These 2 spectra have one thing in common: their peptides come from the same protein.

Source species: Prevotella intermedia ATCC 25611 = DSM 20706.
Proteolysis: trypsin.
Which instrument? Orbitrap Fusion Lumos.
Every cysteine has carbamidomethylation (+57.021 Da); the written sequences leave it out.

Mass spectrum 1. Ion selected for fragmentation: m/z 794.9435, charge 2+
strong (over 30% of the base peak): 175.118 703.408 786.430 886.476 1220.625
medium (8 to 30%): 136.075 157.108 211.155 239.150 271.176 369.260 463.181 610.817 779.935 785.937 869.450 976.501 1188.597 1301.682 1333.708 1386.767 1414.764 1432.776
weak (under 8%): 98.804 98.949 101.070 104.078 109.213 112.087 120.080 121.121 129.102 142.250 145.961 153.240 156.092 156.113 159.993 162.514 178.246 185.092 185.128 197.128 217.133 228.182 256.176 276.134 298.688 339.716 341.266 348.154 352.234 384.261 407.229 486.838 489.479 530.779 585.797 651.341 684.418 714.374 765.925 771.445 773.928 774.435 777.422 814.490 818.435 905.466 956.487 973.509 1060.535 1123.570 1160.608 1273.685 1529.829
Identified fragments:
101.070 Imm-Q
112.087 Imm-R-17
120.080 Imm-F
157.108 y1-18
175.118 y1
228.182 a2
239.150 b2-17
256.176 b2
271.176 y2-17
341.266 a3
352.234 b3-17
369.260 b3
384.261 y3-17
530.779 b10^2+
585.797 b11-18^2+
610.817 y11^2+
651.341 b12^2+
684.418 b6
703.408 y6
771.445 b7
785.937 p-18^2+
786.430 p-17^2+
818.435 y7
869.450 b8-17
886.476 b8
905.466 y8
956.487 b9-17
973.509 b9
976.501 y9
1060.535 b10
1123.570 y10
1160.608 a11
1188.597 b11
1220.625 y11
1273.685 a12
1301.682 b12
1333.708 y12
1386.767 a13
1414.764 b13
1432.776 y13
Best candidate: RVLPFASDSSQLIR 99%

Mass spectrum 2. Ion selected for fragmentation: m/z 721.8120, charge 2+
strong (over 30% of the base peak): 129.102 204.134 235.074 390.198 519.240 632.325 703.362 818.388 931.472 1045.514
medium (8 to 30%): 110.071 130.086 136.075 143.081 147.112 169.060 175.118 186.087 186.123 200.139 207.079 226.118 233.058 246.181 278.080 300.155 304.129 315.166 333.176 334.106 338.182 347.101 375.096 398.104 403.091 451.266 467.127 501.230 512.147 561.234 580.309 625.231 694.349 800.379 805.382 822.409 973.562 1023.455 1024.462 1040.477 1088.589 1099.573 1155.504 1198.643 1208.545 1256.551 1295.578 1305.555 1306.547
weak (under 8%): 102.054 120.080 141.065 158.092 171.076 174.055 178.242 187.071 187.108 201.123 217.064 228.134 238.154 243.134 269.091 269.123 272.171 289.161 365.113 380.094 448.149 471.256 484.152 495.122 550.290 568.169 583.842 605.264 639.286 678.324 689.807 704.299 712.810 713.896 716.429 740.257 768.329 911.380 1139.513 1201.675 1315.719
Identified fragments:
102.054 Imm-E
129.102 y1-18
130.086 y1-17
147.112 y1
171.076 b2-64
186.123 y2-18
187.108 y2-17
204.134 y2
207.079 a2
217.064 b2-18
235.074 b2
300.155 internal-LEG
315.166 y3-18
333.176 y3
390.198 y4
501.230 y5-18
519.240 y5
632.325 y6
639.286 y12-18^2+
689.807 p-64^2+
712.810 p-18^2+
1208.545 y11
1295.578 y12
Best candidate: M(ox)SM(ox)NLDSLEGEGK 99%
Likely also present: KNLDGSISVNAVVK (2+, m/z 722.41): y2 246.181, b4 471.256, y7 716.429, y10 973.562, y11 1088.589, b11 1099.573, b12 1198.643, y12 1201.675, y13 1315.719

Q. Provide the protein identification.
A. Beta sliding clamp (dnaN, A0A2D3N9J5).

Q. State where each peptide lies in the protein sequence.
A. MSMNLDSLEGEGK (55-67), RVLPFASDSSQLIR (271-284).

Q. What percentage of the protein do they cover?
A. 27 out of 374 residues (7%).